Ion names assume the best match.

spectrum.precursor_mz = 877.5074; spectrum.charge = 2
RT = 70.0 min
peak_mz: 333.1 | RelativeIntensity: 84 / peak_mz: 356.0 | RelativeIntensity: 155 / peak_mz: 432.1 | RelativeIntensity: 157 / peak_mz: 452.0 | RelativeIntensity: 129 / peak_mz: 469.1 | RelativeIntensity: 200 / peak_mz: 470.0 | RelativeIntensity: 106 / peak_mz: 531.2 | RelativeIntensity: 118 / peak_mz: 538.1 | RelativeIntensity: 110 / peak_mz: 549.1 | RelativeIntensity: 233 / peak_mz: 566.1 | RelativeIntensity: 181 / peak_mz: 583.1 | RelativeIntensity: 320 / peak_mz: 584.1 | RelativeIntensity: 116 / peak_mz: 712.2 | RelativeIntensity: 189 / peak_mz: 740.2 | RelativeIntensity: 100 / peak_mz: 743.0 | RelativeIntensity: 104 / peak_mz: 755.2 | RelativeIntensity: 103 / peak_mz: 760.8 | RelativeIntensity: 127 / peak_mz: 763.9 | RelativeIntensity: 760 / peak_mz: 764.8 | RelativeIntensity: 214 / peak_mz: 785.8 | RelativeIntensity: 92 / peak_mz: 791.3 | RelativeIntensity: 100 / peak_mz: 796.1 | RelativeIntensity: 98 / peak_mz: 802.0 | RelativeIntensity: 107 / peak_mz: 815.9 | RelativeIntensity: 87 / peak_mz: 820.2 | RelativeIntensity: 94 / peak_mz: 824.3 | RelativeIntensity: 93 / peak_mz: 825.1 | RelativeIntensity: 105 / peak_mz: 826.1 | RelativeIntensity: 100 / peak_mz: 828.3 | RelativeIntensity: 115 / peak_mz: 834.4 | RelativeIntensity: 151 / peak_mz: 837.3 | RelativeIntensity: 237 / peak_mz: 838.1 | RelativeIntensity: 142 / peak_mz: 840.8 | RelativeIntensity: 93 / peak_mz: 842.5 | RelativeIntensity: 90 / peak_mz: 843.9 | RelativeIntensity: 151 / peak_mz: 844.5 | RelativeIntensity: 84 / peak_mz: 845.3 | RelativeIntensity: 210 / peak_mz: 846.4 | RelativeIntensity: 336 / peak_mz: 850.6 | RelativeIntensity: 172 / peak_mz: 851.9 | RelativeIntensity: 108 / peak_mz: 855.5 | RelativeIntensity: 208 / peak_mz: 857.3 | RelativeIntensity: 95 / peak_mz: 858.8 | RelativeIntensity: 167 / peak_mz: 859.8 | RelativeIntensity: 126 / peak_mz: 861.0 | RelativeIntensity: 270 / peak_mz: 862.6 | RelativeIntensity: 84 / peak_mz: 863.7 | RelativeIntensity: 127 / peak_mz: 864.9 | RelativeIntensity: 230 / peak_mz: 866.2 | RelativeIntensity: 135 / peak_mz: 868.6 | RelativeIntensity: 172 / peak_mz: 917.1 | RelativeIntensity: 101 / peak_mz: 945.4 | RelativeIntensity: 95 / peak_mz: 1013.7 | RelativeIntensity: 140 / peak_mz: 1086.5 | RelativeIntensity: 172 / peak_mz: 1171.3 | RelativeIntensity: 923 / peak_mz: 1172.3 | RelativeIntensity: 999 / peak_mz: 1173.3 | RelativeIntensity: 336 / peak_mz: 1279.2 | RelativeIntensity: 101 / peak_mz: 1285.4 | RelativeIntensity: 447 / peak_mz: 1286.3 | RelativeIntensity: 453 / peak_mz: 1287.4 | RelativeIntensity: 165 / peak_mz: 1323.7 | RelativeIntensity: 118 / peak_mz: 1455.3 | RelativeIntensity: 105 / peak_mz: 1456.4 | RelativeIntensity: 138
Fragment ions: 333.1 -> y3 +VSK, 432.1 -> y4 +V, 531.2 -> y5 +V, 945.4 -> y9, 1285.4 -> y12 +NPE, 763.9 -> y15 2+ +AGL, 356.0 -> b4, 469.1 -> b5 +L, 583.1 -> b6 +N, 452.0 -> b5-NH3, 566.1 -> b6-NH3, 791.3 -> b8-H2O, 584.1 -> b6 M+1, 1286.3 -> y12 M+1
Proposed peptide: NIAGLNPETTLVVVVSK [0.99]
Mods: none; Formula: C78H136N20O25; Calculated mass: 1752.9985 Da; Precursor mass error: +1.0 ppm; Share of listed intensity explained: 27%; Cleavages seen: 8 of 16; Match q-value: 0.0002; Measured neutral mass: 1753.000 Da; Stretches of unproven order: N1-I2, A3-G4, P7-E8, T9-V12, V15-K17

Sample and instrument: Proteins were proteolysed with trypsin. Fragmented using CID. Fragment m/z values are accurate only to about 0.5.